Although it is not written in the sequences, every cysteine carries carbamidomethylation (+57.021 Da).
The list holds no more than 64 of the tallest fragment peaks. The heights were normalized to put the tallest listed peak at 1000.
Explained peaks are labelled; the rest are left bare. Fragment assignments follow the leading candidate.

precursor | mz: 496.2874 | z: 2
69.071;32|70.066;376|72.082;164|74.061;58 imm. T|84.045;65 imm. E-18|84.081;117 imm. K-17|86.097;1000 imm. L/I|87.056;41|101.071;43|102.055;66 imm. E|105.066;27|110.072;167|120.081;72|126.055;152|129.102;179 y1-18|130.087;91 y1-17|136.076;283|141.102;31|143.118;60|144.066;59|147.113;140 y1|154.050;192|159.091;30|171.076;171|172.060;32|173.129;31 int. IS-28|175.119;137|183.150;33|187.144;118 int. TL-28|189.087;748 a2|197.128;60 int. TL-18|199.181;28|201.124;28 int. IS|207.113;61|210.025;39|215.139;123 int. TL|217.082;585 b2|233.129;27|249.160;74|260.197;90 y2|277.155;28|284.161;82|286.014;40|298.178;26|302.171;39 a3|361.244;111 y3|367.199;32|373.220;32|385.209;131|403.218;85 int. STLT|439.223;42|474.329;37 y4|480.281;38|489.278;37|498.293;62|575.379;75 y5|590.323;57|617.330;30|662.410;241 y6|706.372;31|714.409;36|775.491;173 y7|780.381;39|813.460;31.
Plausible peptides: {"SEISTLTIK": 0.99}
Mods: none; Calculated monoisotopic mass: 990.5597 Da; Mass error: +0.5 ppm; Share of listed intensity explained: 58%; Cleavages seen: 7 of 8; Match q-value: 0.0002

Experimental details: Enzyme used for proteolysis: trypsin. Spectra were acquired by HCD fragmentation; the instrument was Q Exactive HF.